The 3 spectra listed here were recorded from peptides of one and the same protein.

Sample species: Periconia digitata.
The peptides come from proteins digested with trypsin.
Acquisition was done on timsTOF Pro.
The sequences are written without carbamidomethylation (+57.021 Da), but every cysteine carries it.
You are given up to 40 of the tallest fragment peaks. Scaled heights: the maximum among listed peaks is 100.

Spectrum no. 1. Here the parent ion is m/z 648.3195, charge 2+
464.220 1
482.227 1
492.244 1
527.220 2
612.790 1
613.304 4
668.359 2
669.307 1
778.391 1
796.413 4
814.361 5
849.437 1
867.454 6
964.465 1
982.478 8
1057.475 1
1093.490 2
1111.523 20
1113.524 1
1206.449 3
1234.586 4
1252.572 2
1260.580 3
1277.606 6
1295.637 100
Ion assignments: 668.359 y5; 796.413 y6 +Q; 867.454 y7 +A; 982.478 y8 +D; 1111.523 y9 +E; 849.437 y7-H2O; 964.465 y8-H2O; 482.227 b5-H2O; 1295.637 p
Candidate: AIEDAQTEYKK (99%)

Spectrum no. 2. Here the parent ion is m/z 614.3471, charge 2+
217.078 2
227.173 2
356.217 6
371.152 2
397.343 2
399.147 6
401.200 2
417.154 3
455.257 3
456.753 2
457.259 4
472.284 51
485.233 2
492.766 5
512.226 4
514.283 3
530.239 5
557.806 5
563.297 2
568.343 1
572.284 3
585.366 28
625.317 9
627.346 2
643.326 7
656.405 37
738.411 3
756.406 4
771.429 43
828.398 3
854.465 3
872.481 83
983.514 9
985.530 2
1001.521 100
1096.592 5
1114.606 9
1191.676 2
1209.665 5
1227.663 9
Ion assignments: 472.284 y4; 585.366 y5 +L; 656.405 y6 +A; 771.429 y7 +D; 872.481 y8 +T; 1001.521 y9 +E; 1114.606 y10 +L; 557.806 y10++; 227.173 b2 +LL; 356.217 b3 +E; 457.259 b4 +T; 572.284 b5 +D; 643.326 b6 +A; 756.406 b7 +L; 455.257 y4-NH3; 568.343 y5-NH3; 854.465 y8-H2O; 983.514 y9-H2O; 1096.592 y10-H2O; 625.317 b6-H2O; 738.411 b7-H2O; 401.200 int(TDAL)
Candidate: LLETDALPSIR (99%)

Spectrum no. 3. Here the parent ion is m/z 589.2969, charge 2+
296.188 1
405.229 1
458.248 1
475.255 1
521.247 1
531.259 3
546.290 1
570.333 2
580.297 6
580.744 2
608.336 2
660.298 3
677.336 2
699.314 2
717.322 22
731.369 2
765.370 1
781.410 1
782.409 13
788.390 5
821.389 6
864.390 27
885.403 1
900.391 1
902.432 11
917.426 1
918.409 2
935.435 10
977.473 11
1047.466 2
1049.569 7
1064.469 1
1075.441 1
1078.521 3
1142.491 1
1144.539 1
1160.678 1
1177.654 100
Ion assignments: 531.259 y4; 660.298 y5 +E; 717.322 y6 +G; 864.390 y7 +F; 977.473 y8 +L; 1078.521 y9 +T; 699.314 y6-H2O; 580.297 p-H2O++
Candidate: VTLFGENQNR (99%)

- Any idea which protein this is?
  Vacuolar ATP synthase subunit E (PDIGIT_LOCUS1509, A0A9W4XH92).

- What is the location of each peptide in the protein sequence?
  AIEDAQTEYKK (151-161), LLETDALPSIR (206-216), VTLFGENQNR (217-226).

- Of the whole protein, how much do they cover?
  Residues covered: 32; residues in the protein: 230; coverage: 14%.